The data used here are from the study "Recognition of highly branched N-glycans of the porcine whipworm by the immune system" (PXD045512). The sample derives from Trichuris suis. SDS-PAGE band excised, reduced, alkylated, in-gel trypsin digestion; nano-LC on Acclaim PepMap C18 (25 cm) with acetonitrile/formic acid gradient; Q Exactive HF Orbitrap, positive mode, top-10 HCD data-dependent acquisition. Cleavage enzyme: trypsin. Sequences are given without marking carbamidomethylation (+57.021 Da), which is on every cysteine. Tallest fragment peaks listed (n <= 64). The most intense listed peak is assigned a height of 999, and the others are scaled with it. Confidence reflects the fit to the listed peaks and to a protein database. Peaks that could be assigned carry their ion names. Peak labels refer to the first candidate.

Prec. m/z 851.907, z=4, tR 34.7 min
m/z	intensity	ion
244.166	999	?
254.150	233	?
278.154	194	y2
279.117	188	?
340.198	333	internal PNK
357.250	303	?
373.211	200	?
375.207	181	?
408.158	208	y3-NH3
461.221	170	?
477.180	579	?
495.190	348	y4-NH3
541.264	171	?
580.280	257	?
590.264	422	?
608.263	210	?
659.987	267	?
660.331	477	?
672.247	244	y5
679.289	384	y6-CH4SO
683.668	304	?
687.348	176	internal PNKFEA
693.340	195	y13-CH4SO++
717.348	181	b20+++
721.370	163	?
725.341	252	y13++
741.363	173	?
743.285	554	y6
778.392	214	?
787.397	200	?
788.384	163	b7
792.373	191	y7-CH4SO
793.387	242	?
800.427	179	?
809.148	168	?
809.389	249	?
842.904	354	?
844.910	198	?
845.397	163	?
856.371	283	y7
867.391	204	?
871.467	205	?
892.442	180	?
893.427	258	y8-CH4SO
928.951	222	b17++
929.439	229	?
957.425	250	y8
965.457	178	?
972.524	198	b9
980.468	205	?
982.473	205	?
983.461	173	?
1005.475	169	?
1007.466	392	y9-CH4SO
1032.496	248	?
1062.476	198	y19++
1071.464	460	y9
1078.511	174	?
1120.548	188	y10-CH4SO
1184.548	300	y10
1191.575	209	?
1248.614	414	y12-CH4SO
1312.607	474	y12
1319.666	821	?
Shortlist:
  TAPNKFEALATHDTMVEVHGALNTIACSM[Oxidation]MK, 75%
  TAPNKFEALATHDTMVEVHGALNTIACSMM[Oxidation]K, 15%
Positional isomers that this scan does not fully resolve.